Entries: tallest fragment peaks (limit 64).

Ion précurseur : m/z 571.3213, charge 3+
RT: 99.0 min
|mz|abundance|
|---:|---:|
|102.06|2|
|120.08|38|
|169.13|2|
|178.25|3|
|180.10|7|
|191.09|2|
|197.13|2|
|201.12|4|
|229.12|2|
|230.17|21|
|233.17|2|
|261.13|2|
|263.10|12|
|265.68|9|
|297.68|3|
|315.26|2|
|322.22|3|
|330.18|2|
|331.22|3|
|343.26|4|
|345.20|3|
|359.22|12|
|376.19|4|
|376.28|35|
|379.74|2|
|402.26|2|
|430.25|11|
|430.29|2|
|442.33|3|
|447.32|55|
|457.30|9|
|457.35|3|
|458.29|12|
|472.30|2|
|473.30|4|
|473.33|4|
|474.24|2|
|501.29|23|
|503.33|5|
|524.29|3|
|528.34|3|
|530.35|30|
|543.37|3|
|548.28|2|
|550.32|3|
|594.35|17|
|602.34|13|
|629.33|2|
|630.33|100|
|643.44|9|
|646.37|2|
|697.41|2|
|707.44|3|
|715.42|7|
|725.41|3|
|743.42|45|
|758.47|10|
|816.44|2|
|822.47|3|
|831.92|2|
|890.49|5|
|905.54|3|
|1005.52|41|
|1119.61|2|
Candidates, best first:
1. (tmt)-EAAEIFDLM(ox)AK(tmt) | 99%
Modifications: a TMT 6/10/11-plex tag on the N-terminus, oxidation on M9 and a TMT 6/10/11-plex tag on K11
Error: +8.9 ppm
Matched intensity: 85%
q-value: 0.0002
Source protein: DNA polymerase III subunit alpha (Dhaf_2410, B8FTK4)
Neutral mass: 1710.942 Da
Order not shown by the fragments: none
Peak annotations: 102.06 E immonium | 120.08 F immonium | 201.12 int DL-CO | 229.12 int DL | 230.17 intact tag | 261.13 int LM(ox) | 263.10 int FD | 265.68 y3-CH4SO 2+ | 297.68 y3 2+ | 331.22 a1 | 359.22 b1 | 376.19 int IFD | 376.28 y1 | 402.26 a2 | 430.25 b2 | 430.29 y2-NH3 | 447.32 y2 | 473.30 a3 | 501.29 b3 | 530.35 y3-CH4SO | 594.35 y3 | 602.34 a4 | 630.33 b4 | 643.44 y4-CH4SO | 707.44 y4 | 715.42 a5 | 725.41 b5-H2O | 743.42 b5 | 758.47 y5-CH4SO | 822.47 y5 | 890.49 b6 | 905.54 y6-CH4SO | 1005.52 b7

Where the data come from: Sample origin: Desulfitobacterium hafniense DCB-2. Enzymatic digestion was performed using trypsin. Instrument used: Orbitrap Fusion Lumos. Fragmentation used: HCD.